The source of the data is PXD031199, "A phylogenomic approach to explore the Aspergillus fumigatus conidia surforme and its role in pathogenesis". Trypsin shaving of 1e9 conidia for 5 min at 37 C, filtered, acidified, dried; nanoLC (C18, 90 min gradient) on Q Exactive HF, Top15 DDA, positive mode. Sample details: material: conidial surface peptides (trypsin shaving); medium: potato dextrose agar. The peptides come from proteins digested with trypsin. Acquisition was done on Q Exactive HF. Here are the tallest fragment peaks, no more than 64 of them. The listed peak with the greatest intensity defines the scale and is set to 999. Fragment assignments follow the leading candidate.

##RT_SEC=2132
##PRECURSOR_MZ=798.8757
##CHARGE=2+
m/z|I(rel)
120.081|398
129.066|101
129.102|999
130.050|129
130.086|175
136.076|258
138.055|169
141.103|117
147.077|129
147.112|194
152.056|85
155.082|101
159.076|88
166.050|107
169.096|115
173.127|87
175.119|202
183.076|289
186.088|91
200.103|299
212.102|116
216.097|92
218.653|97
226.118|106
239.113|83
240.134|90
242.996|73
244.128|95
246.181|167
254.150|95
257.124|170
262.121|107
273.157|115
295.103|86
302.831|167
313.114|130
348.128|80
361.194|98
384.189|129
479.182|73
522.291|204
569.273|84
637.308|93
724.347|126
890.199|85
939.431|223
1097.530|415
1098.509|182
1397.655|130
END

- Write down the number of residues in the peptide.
  A total of 16 residues.

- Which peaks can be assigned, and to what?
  {"y1": 147.11, "y2": 246.18, "y4": 522.29, "y5": 637.31, "y6": 724.35, "y8": 939.43, "y14": 1397.66, "b2": 200.10, "b3": 257.12, "y1-H2O": 129.10, "y1-NH3": 130.09, "b2-NH3": 183.08, "b3-H2O": 239.11, "b7-H2O": 569.27, "int(SGV-H2O)": 226.12, "int(SGV)": 244.13, "imm(F)": 120.08}

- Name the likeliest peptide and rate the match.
  AQGSGVSASQSDFEVK - confident

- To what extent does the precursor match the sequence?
  Compared with the calculated m/z (798.8786), the error amounts to -3.7 ppm.

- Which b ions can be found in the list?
  b2 and b3.